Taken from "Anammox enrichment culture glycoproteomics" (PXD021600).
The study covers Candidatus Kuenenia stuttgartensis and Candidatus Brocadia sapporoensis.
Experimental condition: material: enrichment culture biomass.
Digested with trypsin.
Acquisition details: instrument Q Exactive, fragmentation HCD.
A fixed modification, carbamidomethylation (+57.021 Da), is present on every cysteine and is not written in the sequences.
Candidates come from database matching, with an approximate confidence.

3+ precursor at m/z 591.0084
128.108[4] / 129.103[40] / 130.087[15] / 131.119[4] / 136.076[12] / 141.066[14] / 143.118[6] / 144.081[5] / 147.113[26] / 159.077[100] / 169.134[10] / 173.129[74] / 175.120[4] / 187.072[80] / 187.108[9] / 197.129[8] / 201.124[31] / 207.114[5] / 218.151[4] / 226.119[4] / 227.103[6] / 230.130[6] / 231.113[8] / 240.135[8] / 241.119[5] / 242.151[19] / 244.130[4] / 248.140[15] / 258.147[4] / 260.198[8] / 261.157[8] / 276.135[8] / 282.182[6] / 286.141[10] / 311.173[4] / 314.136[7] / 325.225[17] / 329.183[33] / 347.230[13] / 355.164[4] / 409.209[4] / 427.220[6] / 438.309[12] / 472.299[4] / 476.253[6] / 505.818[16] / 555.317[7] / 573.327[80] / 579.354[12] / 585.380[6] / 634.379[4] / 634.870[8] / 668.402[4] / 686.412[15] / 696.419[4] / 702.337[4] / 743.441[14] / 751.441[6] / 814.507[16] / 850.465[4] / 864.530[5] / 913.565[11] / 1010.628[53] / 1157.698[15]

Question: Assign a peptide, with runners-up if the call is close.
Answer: DAVSLQFPVKIPESLK (0.99)

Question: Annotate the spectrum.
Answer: 147.11 y1; 260.20 y2; 347.23 y3; 573.33 y5; 686.41 y6; 814.51 y7; 1010.63 y9; 505.82 y9 2+; 1157.70 y10; 579.35 y10 2+; 743.44 y13 2+; 187.07 b2; 286.14 b3; 129.10 y1-H2O; 130.09 y1-NH3; 230.13 y4-NH3 2+; 555.32 y5-H2O; 668.40 y6-H2O; 634.38 y11-H2O 2+; 634.87 y11-NH3 2+; 355.16 b4-H2O; 159.08 a2; 258.15 a3; 169.13 internal-PV-CO; 173.13 internal-SL-CO; 187.11 internal-VS; 197.13 internal-PV; 201.12 internal-SL; 227.10 internal-PE; 242.15 internal-LQ; 248.14 internal-QF-CO; 276.14 internal-QF; 311.17 internal-SLQ-H2O; 314.14 internal-PES; 325.23 internal-PVK; 329.18 internal-SLQ; 427.22 internal-IPES; 438.31 internal-PVKI; 476.25 internal-SLQF

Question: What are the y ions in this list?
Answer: y1, y2, y3, y5, y6, y7, y9, y10 and y13.

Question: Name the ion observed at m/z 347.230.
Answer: Peak m/z 347.230 -> y3: the last 3 residues (SLK), charge 1+.

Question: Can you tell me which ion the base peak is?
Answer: m/z 159.077 is identified as a2, representing the first 2 residues (DA), charge 1+, minus CO.